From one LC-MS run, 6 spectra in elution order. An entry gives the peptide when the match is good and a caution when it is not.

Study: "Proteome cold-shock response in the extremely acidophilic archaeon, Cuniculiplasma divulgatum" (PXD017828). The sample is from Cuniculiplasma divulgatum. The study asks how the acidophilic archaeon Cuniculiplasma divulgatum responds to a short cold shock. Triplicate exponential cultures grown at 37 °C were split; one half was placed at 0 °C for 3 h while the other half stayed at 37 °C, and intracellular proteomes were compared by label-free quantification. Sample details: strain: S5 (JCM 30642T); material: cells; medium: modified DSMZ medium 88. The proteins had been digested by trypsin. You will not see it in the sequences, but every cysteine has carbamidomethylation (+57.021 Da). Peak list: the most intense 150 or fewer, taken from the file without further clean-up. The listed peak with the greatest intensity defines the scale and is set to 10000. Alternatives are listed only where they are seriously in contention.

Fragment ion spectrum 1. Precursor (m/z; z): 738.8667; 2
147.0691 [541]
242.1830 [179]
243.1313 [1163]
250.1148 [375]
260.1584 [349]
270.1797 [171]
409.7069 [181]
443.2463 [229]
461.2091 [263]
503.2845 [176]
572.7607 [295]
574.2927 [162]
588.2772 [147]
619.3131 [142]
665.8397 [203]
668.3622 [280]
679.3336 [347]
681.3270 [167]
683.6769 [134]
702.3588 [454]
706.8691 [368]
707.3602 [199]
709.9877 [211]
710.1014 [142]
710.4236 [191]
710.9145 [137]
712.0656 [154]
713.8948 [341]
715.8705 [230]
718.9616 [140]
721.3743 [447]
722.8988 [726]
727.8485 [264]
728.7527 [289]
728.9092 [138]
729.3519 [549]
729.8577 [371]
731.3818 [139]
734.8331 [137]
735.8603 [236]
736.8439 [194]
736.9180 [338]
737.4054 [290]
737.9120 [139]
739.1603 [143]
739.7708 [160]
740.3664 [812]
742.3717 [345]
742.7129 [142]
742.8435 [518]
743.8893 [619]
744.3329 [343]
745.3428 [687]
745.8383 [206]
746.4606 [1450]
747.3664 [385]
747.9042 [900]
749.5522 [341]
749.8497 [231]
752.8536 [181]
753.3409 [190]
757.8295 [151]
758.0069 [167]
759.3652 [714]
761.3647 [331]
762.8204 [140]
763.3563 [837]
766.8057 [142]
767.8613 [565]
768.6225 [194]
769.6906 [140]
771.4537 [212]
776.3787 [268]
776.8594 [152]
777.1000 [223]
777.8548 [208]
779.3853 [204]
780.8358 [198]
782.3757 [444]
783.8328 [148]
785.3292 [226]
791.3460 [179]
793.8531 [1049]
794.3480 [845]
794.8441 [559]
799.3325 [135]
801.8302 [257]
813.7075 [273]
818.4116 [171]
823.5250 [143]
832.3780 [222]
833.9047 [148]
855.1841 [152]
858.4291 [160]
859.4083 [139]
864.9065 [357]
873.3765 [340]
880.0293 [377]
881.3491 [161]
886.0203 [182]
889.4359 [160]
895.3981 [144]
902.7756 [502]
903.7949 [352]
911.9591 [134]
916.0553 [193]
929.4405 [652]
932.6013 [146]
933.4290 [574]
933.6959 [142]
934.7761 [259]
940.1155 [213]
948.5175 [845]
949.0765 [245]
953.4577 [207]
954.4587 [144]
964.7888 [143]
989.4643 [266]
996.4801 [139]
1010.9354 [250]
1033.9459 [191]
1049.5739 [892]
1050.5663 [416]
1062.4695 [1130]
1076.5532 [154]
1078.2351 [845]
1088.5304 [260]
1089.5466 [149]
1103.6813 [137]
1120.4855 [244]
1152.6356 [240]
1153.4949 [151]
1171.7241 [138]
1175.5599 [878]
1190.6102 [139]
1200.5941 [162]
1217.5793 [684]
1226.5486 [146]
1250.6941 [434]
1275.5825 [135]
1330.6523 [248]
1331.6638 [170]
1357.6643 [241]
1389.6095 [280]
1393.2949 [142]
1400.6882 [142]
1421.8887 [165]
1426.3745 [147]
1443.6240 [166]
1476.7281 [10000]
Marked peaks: y2 +LQ 260.16, y5 +MVE 619.31, b7 745.34, b8 +I 858.43, b9 +M 989.46, b10 +V 1088.53, b11 +E 1217.58, b12 +L 1330.65, b12(2+) 665.84, y2-17 243.13, y12-18 1357.66, y12-18(2+) 679.33, p 1476.73, b12 isotope 1331.66
Top hit: TKVEN(+0.98)GDIMVELQ
Probability: 35%
Also possible: none
Observed mass: 1475.719 Da

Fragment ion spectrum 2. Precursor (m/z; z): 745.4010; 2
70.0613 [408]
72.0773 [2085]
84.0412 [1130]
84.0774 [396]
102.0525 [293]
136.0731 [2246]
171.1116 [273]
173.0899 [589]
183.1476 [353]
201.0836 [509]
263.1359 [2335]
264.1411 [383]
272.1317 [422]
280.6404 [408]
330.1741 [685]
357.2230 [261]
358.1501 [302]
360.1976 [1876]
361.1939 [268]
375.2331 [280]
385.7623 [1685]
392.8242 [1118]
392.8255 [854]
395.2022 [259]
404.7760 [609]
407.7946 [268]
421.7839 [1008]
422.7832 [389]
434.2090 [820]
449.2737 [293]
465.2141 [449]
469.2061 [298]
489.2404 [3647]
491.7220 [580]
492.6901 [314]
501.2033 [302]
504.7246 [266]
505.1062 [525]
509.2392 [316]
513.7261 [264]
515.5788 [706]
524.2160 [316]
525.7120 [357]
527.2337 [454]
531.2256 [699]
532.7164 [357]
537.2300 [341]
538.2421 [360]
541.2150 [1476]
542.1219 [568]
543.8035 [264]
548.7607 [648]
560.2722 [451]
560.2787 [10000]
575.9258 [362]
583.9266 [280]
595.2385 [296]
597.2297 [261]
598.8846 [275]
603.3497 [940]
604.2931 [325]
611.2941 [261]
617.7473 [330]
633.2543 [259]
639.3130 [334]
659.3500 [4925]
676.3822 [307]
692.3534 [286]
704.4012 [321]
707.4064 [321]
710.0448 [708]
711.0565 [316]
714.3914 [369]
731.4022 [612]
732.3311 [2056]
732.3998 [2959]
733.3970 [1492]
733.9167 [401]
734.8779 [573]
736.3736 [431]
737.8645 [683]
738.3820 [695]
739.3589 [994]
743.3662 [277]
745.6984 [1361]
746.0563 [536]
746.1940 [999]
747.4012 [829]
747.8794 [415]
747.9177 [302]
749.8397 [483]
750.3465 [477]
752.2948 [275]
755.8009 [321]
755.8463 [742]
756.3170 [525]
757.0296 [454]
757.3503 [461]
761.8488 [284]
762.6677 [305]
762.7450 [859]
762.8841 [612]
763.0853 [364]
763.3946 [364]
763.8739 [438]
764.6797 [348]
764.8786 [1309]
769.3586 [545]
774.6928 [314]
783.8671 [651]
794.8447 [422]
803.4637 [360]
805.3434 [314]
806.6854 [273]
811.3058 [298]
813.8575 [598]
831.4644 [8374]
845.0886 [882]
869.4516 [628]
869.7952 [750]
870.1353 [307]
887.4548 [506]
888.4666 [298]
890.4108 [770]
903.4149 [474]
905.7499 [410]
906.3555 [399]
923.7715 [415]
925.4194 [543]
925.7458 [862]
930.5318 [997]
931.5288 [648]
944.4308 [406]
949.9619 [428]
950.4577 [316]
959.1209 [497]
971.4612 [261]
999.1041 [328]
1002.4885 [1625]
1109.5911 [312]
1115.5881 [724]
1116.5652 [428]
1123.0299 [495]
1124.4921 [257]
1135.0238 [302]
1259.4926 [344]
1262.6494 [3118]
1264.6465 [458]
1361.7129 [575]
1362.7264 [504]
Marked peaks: y3 +ANR 360.20, y4 +E 489.24, y5 +A 560.28, y6 +V 659.35, y6(2+) 330.17, y8 +EV 887.45, y9 +D 1002.49, y10 +L 1115.59, y11 +F 1262.65, y12 +V 1361.71, b3 +KVF 375.23, b5 +LD 603.35, b6 +E 732.40, b7 +V 831.46, b8 +V 930.53, y2-17 272.13, y8-18 869.45, b3-18 357.22, b6-18 714.39, a6 704.40, a7 803.46, VA internal 171.11, b6 isotope 733.40, b8 isotope 931.53, y12 isotope 1362.73
Top hit: KVFLDEVVAEANR
Probability: 99%
Also possible: none
Precursor error: -4.2 ppm
Share of listed intensity explained: 40%
Bonds covered: 10 of 12
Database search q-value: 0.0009
From protein: Nucleoid DNA-binding protein (CPM_1683, A0A1N5W8E4)
Location: 27-39
Taxon: Cuniculiplasma divulgatum
Observed mass: 1488.787 Da
Cleavage: one end was not made by the enzyme

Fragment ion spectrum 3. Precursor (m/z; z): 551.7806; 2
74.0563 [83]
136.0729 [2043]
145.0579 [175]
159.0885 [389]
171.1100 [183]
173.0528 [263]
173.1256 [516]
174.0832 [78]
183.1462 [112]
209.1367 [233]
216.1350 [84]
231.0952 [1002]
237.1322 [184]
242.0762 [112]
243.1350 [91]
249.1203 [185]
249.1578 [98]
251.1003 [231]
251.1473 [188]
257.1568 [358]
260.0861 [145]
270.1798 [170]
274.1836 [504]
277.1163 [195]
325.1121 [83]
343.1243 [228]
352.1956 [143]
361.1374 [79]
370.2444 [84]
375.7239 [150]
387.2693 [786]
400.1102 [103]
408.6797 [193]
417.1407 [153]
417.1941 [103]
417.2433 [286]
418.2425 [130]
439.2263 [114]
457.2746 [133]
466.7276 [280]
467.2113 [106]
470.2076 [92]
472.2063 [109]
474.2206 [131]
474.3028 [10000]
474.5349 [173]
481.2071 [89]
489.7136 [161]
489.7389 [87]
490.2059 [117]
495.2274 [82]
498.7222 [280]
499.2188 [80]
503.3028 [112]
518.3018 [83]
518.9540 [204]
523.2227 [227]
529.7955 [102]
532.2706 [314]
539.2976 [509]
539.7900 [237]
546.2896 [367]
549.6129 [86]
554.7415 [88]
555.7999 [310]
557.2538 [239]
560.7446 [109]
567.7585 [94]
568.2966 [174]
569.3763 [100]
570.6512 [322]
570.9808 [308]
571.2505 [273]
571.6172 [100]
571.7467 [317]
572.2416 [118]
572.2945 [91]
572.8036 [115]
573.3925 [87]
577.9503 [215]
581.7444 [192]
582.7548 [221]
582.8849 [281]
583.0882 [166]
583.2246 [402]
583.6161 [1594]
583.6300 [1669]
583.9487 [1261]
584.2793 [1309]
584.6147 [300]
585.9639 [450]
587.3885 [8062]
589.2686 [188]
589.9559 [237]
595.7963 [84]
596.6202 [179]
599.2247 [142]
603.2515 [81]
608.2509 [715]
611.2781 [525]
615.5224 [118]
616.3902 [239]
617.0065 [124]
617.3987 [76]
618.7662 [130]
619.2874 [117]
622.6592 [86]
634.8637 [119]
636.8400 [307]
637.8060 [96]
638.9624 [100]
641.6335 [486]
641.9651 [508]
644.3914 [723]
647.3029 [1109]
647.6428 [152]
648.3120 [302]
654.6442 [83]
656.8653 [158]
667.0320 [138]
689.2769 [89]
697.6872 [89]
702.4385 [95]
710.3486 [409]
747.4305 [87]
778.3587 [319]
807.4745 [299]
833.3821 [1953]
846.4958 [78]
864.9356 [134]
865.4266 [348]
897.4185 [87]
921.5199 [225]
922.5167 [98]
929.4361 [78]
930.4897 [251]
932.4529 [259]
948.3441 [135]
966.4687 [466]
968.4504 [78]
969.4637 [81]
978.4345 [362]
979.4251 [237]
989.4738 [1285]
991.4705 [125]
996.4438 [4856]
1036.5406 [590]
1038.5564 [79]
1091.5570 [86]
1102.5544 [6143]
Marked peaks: y3 +IER 417.24, y4 +D 532.27, y5 +D 647.30, y6 +W 833.38, y6(2+) 417.19, y7 +V 932.45, y7(2+) 466.73, y8 +G 989.47, b2 +LG 171.11, b3 +V 270.18, y6-17(2+) 408.68, p 1102.55, y3 isotope 418.24, y5 isotope 648.31
Top hit: LGVWDDIER
Probability: 80%
Also possible: none
Observed mass: 1101.547 Da

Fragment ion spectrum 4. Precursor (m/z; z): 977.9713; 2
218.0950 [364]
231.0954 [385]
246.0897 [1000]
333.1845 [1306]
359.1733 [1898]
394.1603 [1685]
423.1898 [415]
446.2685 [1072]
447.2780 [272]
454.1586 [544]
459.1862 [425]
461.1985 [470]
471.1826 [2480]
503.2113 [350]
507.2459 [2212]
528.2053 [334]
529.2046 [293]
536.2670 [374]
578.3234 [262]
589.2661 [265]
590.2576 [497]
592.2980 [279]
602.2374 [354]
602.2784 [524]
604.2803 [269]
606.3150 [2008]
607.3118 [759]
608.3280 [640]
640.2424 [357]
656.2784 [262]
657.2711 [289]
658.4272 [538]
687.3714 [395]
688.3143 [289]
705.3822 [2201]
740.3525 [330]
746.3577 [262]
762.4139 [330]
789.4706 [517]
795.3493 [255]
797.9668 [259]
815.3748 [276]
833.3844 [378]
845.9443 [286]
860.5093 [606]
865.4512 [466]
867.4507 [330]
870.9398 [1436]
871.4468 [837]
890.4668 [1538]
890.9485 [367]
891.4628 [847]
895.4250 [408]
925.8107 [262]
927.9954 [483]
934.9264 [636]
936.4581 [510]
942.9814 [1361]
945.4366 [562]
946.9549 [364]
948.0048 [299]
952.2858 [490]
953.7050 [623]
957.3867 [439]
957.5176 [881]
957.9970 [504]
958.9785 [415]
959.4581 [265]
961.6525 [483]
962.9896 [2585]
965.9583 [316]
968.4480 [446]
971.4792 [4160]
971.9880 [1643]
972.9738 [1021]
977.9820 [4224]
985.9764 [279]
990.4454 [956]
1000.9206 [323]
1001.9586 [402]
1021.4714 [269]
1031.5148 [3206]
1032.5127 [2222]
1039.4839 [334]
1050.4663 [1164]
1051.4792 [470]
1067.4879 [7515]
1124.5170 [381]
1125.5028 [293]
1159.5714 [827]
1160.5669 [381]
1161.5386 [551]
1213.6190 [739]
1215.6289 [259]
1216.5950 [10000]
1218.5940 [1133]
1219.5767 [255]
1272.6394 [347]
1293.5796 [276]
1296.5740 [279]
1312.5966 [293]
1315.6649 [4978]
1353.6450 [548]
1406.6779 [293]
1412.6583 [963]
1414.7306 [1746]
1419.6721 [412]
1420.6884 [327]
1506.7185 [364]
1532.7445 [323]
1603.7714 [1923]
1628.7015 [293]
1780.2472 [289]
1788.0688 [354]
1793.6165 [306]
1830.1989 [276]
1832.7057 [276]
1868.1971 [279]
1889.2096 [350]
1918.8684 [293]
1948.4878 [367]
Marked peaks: y4 423.19, y5 +L 536.27, y14 1353.65, b5 503.21, b6 +V 602.28, b15 1419.67, b16 +L 1532.74, b17 +A 1603.77
Top hit: SQDTAVGDGTTTSVVLAGEF
Probability: 30%
Also possible: none
Observed mass: 1953.928 Da

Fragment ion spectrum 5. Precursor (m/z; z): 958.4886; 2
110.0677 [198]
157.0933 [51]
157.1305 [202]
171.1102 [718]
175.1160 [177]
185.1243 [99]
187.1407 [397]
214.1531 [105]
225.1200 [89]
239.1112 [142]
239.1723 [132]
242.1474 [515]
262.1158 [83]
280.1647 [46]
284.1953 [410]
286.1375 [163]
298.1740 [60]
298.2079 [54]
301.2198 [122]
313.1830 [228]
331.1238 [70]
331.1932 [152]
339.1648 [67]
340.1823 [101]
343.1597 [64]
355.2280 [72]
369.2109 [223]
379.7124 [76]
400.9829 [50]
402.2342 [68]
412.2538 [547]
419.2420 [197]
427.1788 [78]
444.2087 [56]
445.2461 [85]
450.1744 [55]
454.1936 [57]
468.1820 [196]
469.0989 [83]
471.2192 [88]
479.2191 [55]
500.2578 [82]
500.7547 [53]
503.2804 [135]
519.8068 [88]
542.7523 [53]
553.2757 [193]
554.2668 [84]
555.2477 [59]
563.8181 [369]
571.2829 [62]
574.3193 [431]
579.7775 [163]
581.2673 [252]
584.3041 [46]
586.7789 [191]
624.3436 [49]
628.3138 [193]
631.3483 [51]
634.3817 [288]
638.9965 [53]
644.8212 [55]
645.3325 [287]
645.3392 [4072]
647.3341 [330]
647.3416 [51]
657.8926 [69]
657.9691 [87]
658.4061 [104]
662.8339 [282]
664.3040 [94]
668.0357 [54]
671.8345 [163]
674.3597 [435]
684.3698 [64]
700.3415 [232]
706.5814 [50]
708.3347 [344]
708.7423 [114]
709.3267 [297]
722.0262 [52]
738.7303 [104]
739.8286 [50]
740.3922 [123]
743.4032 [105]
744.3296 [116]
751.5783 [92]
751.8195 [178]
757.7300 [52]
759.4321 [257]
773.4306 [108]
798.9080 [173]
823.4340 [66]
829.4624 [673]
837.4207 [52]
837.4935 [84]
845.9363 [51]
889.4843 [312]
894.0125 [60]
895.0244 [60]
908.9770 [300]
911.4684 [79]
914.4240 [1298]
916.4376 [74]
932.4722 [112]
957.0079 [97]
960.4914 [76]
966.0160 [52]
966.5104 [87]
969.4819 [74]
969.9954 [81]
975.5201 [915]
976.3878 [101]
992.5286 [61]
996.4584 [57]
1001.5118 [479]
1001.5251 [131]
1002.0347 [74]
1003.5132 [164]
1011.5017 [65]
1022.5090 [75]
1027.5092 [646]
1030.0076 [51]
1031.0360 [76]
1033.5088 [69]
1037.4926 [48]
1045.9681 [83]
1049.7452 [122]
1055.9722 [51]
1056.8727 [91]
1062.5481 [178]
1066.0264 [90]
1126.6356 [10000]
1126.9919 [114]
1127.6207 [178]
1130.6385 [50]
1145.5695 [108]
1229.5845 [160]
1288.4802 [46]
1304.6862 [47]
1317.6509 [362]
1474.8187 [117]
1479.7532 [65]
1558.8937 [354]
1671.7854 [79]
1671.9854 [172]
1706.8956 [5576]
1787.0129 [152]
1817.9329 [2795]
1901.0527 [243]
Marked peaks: y3 +SPK 331.19, y4 +A 402.23, y5 +T 503.28, y6 +A 574.32, y9 +MAI 889.48, y9(2+) 445.25, b5 571.28, b6 +L 684.37, b8 +DD 914.42, b9 +I 1027.51, b10(2+) +M 579.78, b11 +A 1229.58, b12(2+) +I 671.83, y3-18 313.18, b5-18 553.28, b5-17 554.27, b12-18(2+) 662.83
Top hit: LREN(+0.98)GLDDIMAIATASPK
Probability: 50%
Also possible: none
Observed mass: 1914.963 Da

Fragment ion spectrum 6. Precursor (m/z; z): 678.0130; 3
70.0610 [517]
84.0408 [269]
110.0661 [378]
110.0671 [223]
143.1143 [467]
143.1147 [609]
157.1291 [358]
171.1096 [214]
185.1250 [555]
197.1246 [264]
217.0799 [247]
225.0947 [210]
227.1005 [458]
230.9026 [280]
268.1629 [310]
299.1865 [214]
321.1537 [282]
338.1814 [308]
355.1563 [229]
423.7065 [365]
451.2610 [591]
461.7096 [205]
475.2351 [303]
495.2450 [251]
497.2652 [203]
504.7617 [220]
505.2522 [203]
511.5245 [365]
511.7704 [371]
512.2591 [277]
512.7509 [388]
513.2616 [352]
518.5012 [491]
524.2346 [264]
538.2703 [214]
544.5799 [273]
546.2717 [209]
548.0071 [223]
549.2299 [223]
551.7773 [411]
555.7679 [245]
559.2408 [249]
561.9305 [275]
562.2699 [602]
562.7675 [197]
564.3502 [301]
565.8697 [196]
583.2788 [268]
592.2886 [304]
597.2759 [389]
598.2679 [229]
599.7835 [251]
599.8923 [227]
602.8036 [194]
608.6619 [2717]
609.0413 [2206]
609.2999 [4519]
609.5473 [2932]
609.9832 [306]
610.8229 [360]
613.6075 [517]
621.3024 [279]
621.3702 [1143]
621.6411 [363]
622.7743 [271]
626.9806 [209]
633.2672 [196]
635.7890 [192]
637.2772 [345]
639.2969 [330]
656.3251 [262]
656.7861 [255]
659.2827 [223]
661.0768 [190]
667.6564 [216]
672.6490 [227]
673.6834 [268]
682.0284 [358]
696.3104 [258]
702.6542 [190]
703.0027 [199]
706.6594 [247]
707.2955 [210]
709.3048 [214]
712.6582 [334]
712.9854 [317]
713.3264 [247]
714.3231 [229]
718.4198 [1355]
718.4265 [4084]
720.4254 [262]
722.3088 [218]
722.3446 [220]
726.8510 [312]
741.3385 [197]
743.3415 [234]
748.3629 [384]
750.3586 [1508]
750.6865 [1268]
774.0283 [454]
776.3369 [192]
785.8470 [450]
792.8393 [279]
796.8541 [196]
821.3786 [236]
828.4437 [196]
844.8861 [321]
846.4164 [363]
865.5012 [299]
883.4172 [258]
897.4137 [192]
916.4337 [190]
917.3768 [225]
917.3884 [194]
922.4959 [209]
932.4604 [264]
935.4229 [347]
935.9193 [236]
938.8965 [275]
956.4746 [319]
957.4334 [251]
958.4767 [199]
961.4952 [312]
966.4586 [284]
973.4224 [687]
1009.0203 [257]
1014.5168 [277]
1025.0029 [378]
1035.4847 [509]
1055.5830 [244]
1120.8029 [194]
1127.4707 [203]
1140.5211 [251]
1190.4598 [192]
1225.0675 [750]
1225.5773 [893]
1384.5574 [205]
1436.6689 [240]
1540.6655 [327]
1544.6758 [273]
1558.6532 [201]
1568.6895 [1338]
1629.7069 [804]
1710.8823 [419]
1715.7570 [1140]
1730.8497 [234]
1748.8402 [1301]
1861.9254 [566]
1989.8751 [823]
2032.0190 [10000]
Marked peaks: y5(2+) 299.19, y9 1055.58, y15(2+) 846.42, y16 +G 1748.84, y17 +I 1861.93, b2 +GL 171.11, y16-18 1730.85, b16-18(2+) 821.38, p 2032.02
Top hit: GLIGDSPVSISELESHILK with a calcium ion in place of two protons (+37.947 Da); the site is not settled
Probability: 35%
Also possible: none
Observed mass: 2031.017 Da